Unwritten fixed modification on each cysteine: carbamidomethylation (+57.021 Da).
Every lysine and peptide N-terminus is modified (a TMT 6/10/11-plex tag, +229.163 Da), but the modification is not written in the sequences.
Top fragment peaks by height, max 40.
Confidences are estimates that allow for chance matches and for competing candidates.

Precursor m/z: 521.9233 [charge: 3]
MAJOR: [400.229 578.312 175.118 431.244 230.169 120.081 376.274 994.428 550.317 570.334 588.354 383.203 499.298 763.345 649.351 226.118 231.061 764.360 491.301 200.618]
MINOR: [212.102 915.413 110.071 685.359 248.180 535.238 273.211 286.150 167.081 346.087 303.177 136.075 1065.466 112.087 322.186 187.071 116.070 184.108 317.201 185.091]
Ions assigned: {"112.087": "imm. R-NH3", "120.081": "imm. F", "175.118": "y(1)", "187.071": "int. AD", "200.618": "y(3)^2", "226.118": "int. PQ", "230.169": "whole tag", "231.061": "int. DD", "286.150": "y(2)-NH3", "303.177": "y(2)", "317.201": "b(1)", "346.087": "int. DDD", "383.203": "y(3)-NH3", "400.229": "y(3)", "431.244": "b(2)", "499.298": "y(4)", "550.317": "a(3)", "570.334": "y(5)", "578.312": "b(3)", "649.351": "b(4)", "685.359": "y(6)", "915.413": "y(8)", "994.428": "b(7)", "1065.466": "b(8)"}
Ranking:
#1 SNFADDDAVPQR: very strong, 99%
Precursor error: -3.0 ppm
Matched intensity: 74%
From protein: Uncharacterized protein (CHLRE_01g029350v5, A0A2K3E6N2)
Protein positions: 699-710

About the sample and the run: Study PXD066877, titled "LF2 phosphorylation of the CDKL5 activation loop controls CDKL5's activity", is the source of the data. organism=Chlamydomonas reinhardtii. Conditions of this sample: method: TMT 6-plex, Q Exactive Plus. Cleavage enzyme: trypsin. Ions fragmented via HCD.